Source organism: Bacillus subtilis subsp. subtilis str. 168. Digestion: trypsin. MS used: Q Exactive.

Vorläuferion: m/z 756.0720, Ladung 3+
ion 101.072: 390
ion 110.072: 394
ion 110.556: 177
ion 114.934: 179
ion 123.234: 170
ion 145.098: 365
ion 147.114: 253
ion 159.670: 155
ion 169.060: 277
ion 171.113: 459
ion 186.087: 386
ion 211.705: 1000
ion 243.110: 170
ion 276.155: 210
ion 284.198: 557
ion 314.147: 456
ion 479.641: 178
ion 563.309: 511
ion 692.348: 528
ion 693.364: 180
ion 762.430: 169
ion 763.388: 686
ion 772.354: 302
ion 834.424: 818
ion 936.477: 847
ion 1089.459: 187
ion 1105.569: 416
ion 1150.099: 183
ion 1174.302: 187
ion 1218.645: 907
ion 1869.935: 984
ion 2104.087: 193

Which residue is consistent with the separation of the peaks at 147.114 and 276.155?
Spacing 129.041 -> glutamate (E), residue mass 129.043.

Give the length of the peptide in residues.
Number of residues: 21.

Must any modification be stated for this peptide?
The answer is no.

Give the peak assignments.
- y1 +K, 147.114
- y2 +E, 276.155
- y5 +SSI, 563.309
- y6 +E, 692.348
- y7 +A, 763.388
- y8 +A, 834.424
- b2 +AN, 186.087
- b3 +Q, 314.147
- b7, 762.430
- b10 +IDD, 1105.569
- b11 +L, 1218.645
- b2-NH3, 169.060
- internal NQ, 243.110
- Imm-Q, 101.072
- Imm-H, 110.072

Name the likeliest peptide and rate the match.
ANQVLVHIDDLLTAAESSIEK, 99%

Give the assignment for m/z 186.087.
The annotation at m/z 186.087 is b2, which stands for the first 2 residues (AN), charge 1+.

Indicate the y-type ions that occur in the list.
y1, y2, y5, y6, y7 and y8.

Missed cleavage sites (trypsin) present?
None.